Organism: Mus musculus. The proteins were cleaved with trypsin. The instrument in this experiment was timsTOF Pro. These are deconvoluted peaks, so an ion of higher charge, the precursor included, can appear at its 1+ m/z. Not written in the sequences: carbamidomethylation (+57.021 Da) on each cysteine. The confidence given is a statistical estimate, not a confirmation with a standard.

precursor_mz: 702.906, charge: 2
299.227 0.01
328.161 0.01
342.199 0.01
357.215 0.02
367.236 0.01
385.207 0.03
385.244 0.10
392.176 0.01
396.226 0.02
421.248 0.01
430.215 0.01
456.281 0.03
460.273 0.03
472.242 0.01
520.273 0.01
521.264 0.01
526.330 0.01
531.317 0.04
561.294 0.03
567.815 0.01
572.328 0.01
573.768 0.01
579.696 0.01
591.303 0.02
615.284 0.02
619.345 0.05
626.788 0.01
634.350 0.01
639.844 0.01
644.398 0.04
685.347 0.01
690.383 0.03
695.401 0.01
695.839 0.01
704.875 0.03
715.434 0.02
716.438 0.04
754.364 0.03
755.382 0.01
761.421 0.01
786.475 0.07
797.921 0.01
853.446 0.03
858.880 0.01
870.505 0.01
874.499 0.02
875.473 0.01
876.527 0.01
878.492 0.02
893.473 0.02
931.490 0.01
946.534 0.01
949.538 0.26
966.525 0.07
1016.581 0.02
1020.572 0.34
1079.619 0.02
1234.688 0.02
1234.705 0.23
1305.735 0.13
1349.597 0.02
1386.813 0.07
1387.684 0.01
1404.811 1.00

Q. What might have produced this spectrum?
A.
1) VAK[+86.0368]AYAALAALEK - strong

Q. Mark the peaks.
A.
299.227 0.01 ?
328.161 0.01 ?
342.199 0.01 ?
357.215 0.02 int AK[+86.0368]A
367.236 0.01 b3-H2O
385.207 0.03 int AALE
385.244 0.10 b3
392.176 0.01 ?
396.226 0.02 ?
421.248 0.01 ?
430.215 0.01 ?
456.281 0.03 b4
460.273 0.03 y4
472.242 0.01 ?
520.273 0.01 int AK[+86.0368]AY
521.264 0.01 ?
526.330 0.01 ?
531.317 0.04 y5
561.294 0.03 ?
567.815 0.01 ?
572.328 0.01 ?
573.768 0.01 ?
579.696 0.01 ?
591.303 0.02 ?
615.284 0.02 ?
619.345 0.05 b5
626.788 0.01 ?
634.350 0.01 ?
639.844 0.01 ?
644.398 0.04 y6
685.347 0.01 ?
690.383 0.03 b6
695.401 0.01 ?
695.839 0.01 ?
704.875 0.03 ?
715.434 0.02 y7
716.438 0.04 ?
754.364 0.03 ?
755.382 0.01 ?
761.421 0.01 b7
786.475 0.07 y8
797.921 0.01 ?
853.446 0.03 ?
858.880 0.01 ?
870.505 0.01 ?
874.499 0.02 b8
875.473 0.01 ?
876.527 0.01 ?
878.492 0.02 ?
893.473 0.02 ?
931.490 0.01 ?
946.534 0.01 ?
949.538 0.26 y9
966.525 0.07 ?
1016.581 0.02 b10
1020.572 0.34 y10
1079.619 0.02 ?
1234.688 0.02 ?
1234.705 0.23 y11
1305.735 0.13 y12
1349.597 0.02 ?
1386.813 0.07 ?
1387.684 0.01 ?
1404.811 1.00 parent